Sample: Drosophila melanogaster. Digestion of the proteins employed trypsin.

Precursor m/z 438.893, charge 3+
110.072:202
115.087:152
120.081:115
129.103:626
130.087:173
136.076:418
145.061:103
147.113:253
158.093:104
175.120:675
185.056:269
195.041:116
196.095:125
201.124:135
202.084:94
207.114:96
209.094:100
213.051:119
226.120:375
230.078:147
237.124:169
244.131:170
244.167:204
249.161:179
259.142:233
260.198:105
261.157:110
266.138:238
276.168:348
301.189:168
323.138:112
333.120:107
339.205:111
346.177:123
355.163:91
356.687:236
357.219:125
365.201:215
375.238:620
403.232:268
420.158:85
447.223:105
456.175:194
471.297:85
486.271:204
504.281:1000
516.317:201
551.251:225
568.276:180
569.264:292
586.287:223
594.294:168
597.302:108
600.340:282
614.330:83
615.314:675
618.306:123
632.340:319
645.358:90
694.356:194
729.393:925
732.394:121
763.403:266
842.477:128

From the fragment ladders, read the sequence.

At charge 3+, a precursor m/z of 438.893 gives a neutral mass of 1313.657 Da.

y ladder, read from the C-terminal end, beginning with water plus a proton (19.018):
y1 175.120: +156.102 = R
y2 276.168: +101.048 = T
y3 375.238: +99.070 = V
y4 504.281: +129.043 = E
y5 632.340: +128.059 = Q
y6 729.393: +97.053 = P
y7 842.477: +113.084 = L/I
Gap from the last y ion to MH+: 472.19 = a gap, left open

b ladder as read from the N-terminus, with a proton (1.007) as the base:
b2 230.078: +229.071 = possibly D + N (order not shown)
b(n) 586.287: +356.209 = a gap, left open

Between the cleavages of b 230.078 and y 842.477, by the precursor mass: 243.12 = possibly D + K, or G + W, or R + S (order not shown)

Reading, N- to C-terminus: <gap 229.071><gap 243.12>LPQEVTR (unresolved stretches are given as masses). Leu and Ile weigh the same, so both are written L.

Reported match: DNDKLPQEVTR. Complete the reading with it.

229.071 Da is DN, whose residues add up to 229.070.
243.12 Da is DK, whose residues add up to 243.122.
The whole peptide comes to 1313.658 Da, against 1313.657 measured.

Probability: 99%
What each peak is:
158.09  y1-17
175.12  y1
201.12  VT internal
202.08  a2
213.05  b2-17
226.12  PQ internal
230.08  b2
244.13  y4-17^2
259.14  y2-17
276.17  y2
339.21  LPQ internal
355.16  PQE internal
356.69  y6-17^2
365.20  y6^2
375.24  y3
456.18  b4-17
486.27  y4-18
504.28  y4
568.28  b5-18
569.26  b5-17
586.29  b5
614.33  y5-18
615.31  y5-17
632.34  y5
729.39  y6
842.48  y7